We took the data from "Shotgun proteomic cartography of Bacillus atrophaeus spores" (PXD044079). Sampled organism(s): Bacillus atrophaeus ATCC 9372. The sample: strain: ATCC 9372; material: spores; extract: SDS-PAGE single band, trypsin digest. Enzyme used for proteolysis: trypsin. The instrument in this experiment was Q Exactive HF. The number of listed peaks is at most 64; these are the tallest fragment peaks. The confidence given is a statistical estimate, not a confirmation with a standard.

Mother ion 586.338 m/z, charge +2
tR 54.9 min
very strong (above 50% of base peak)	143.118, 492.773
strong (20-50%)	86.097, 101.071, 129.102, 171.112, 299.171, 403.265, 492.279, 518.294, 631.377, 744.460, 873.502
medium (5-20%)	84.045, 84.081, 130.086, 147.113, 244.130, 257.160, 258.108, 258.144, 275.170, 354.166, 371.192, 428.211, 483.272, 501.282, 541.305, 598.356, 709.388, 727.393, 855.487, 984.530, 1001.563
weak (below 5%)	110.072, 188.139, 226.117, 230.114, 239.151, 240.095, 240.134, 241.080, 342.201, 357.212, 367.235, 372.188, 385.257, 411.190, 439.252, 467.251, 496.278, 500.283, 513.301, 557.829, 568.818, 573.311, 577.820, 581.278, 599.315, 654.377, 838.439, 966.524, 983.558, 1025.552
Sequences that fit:
- GIQELIDKQK (99%)
Calculated monoisotopic mass: 1170.6608 Da
Matched intensity: 89%
Bonds covered: 9 of 9
Protein: Ribonuclease PH (rph, A0ABM5LZJ4)
Protein positions: 225-234
Species: Bacillus atrophaeus
Measured neutral mass: 1170.661 Da
Interpreted peaks: y1 = 147.113; y2 = 275.170; y3 = 403.265; y4 = 518.294; y5 = 631.377; y6 = 744.460; y7 = 873.502; y8 = 1001.563; y8²⁺ = 501.282; y9²⁺ = 557.829; b2 = 171.112; b3 = 299.171; b4 = 428.211; b5 = 541.305; b6 = 654.377; b9 = 1025.552; y1-H2O = 129.102; y1-NH3 = 130.086; y2-H2O = 257.160; y2-NH3 = 258.144; y3-H2O = 385.257; y4-H2O = 500.283; y7-H2O = 855.487; y8-H2O = 983.558; y8-NH3 = 984.530; y8-H2O²⁺ = 492.279; y8-NH3²⁺ = 492.773; b4-NH3 = 411.190; a2 = 143.118; a5 = 513.301; prec-NH3²⁺ = 577.820; int(QE-CO) = 230.114; int(QE-H2O) = 240.095; int(DK) = 244.130; int(QE) = 258.108; int(LID) = 342.201; int(IDK) = 357.212; int(IQE) = 371.192; int(DKQ) = 372.188; immonium E-H2O = 84.045; immonium K-NH3 = 84.081; immonium L/I = 86.097; immonium Q = 101.071